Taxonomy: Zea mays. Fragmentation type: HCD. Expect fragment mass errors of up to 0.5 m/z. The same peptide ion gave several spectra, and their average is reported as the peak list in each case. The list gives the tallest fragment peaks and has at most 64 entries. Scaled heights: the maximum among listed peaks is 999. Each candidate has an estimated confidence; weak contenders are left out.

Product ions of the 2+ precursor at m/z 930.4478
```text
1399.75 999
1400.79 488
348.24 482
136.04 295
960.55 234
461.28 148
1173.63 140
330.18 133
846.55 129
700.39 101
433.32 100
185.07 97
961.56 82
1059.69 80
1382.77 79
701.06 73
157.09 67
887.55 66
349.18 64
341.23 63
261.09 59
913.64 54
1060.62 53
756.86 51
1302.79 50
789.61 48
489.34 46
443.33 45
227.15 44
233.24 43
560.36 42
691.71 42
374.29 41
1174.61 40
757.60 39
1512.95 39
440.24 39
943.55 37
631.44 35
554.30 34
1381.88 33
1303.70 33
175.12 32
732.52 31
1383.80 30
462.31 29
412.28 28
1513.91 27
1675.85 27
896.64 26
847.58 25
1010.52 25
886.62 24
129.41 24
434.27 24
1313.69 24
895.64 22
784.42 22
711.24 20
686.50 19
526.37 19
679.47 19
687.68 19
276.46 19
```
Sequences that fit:
* SPYLPENVNGGTAAANER | 0.99
PTMs: none
Molecular formula: C78H122N24O29
Calculated monoisotopic mass: 1858.8810 Da
Intensity explained: 80%
Stretches of unproven order: S1-P2, A15-E17
Marked peaks: 136.04 = Y immonium, 175.12 = y1+, 185.07 = b2+, 330.18 = b3-H2O+, 348.24 = b3+, 433.32 = a4+, 443.33 = b4-H2O+, 461.28 = b4+, 462.31 = b4+ isotope, 489.34 = y4+, 560.36 = y5+, 631.44 = y6+, 700.39 = y14++, 732.52 = y7+, 756.86 = y15++, 784.42 = b7-NH3+, 789.61 = y8+, 846.55 = y9+, 847.58 = y9+ isotope, 943.55 = y10-NH3+, 960.55 = y10+, 961.56 = y10+ isotope, 1059.69 = y11+, 1060.62 = y11+ isotope, 1173.63 = y12+, 1174.61 = y12+ isotope, 1302.79 = y13+, 1303.70 = y13+ isotope, 1382.77 = y14-NH3+, 1383.80 = y14-NH3+ isotope, 1399.75 = y14+, 1400.79 = y14+ isotope, 1512.95 = y15+, 1513.91 = y15+ isotope, 1675.85 = y16+